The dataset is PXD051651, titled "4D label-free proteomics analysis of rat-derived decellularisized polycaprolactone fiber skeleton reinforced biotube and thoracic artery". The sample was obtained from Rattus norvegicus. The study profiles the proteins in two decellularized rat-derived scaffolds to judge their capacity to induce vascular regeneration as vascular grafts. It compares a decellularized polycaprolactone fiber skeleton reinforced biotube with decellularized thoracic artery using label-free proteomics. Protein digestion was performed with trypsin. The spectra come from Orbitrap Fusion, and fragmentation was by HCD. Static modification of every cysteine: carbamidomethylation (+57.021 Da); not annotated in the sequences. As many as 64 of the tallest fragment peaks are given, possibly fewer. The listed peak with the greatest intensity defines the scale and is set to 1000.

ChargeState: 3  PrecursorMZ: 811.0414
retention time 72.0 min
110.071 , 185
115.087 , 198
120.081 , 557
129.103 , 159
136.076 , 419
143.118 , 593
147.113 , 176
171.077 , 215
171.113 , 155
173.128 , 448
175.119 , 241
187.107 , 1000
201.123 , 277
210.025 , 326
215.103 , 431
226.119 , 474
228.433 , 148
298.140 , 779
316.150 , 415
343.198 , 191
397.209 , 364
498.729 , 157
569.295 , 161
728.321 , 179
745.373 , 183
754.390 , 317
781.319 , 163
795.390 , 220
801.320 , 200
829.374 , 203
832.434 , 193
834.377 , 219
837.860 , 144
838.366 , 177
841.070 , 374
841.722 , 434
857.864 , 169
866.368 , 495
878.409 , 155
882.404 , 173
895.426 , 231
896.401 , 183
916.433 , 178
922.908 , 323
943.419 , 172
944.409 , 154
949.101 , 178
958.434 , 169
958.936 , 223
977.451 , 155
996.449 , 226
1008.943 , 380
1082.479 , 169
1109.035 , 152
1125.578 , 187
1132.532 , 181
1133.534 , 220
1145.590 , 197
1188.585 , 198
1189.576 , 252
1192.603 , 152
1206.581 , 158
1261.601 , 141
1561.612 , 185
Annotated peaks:
728.321,y(6)
829.374,y(7) +T
1561.612,y(13)
781.319,y(13)++
837.860,y(14)++ +I
866.368,y(15)++ +G
922.908,y(16)++ +I
958.434,y(17)++ +A
1008.943,y(18)++ +T
215.103,b(2) +DV
316.150,b(3) +T
1189.576,b(12)
857.864,y(15)-NH3++
298.140,b(3)-H2O
397.209,b(4)-H2O
569.295,b(6)-H2O
1125.578,b(12)-CH4SO
187.107,a(2)
343.198,TAIG internal
110.071,imm(H)
120.081,imm(F)
838.366,y(14)++ iso1
958.936,y(17)++ iso1
Match: DVTVTAIGIGDM[Oxidation]FHETHESENL 0.95
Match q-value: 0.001
Organism: Rattus norvegicus
Precursor neutral mass: 2430.102 Da
Cleavage: one end was not made by the enzyme
Order taken from the database: D1-V2, G10-M12, F13-E15, H17-L22